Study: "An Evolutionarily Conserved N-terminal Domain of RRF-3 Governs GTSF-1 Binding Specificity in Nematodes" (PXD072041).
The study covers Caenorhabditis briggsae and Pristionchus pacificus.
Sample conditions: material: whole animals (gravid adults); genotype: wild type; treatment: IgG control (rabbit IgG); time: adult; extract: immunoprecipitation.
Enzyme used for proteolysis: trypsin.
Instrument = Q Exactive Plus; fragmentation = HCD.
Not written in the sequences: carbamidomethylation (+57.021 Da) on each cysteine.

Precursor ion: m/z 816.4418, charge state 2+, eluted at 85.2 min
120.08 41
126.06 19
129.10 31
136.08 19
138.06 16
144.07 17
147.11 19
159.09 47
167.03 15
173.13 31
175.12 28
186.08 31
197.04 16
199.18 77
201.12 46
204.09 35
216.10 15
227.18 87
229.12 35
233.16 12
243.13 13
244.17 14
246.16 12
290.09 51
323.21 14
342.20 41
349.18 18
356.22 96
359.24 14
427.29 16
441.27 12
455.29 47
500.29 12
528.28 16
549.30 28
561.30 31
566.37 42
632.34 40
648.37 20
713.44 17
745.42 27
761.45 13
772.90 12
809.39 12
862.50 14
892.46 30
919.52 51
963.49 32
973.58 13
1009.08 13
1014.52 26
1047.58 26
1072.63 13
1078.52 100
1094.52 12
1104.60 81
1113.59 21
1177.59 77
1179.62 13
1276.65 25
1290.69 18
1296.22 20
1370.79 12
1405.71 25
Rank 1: LLEVVDAM(ox)LASDIAR
Confidence: 99%
Elemental formula: C70H122N18O24S; Matched intensity: 46%; Backbone bonds with an ion: 12 of 14; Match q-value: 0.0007; Source protein: Rme-1 (WBGene00115983, A0A2A6C956); Position in protein: 414-428; Observed mass: 1630.869 Da; Residues the ladder does not order: S11-D12
Fragment ions: 175.12 [y1]; 199.18 [a2]; 227.18 [b2]; 246.16 [y2]; 342.20 [internal LEV]; 356.22 [b3]; 359.24 [y3]; 427.29 [a4]; 441.27 [internal LEVV]; 455.29 [b4]; 561.30 [y5]; 632.34 [y6]; 745.42 [y7]; 892.46 [y8]; 963.49 [y9]; 1014.52 [y10-CH4SO]; 1078.52 [y10]; 1113.59 [y11-CH4SO]; 1177.59 [y11]; 1276.65 [y12]; 1405.71 [y13]